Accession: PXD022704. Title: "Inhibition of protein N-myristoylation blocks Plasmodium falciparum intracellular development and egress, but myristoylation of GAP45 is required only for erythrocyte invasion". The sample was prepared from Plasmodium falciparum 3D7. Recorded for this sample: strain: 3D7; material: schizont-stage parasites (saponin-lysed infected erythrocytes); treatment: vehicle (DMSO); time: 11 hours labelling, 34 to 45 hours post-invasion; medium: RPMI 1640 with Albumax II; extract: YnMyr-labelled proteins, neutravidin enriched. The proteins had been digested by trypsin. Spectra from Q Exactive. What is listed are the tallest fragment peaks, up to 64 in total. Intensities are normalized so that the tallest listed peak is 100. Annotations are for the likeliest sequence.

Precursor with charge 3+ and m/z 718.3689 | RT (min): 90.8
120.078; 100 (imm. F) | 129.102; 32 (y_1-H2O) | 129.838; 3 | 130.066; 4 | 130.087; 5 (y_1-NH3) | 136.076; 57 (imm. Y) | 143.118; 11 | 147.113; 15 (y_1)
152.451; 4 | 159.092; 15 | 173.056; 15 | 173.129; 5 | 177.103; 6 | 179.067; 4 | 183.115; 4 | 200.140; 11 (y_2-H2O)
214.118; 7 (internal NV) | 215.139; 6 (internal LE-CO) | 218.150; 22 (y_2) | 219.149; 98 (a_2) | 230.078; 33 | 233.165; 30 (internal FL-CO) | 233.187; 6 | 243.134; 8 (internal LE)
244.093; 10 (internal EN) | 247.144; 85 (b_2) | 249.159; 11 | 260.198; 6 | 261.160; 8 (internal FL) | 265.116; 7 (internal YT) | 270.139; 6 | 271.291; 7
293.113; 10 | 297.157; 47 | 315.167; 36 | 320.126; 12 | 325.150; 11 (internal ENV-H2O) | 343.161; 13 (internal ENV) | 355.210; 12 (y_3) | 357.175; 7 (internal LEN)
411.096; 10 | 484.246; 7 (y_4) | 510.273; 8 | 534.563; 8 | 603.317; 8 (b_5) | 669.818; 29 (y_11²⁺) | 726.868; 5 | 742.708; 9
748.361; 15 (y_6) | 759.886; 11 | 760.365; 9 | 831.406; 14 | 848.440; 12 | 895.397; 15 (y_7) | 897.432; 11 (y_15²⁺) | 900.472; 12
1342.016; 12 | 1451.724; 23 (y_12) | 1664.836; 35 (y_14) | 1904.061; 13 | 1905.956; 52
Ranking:
1. VFLENVIKDSIM[Oxidation]YTEHAK (confidence 99%)
PTMs: oxidation on M12; Elemental formula: C97H153N23O30S; Organism: Plasmodium falciparum; Precursor neutral mass: 2152.085 Da; Residues the ladder does not order: V1-F2, K8-I11, Y13-T14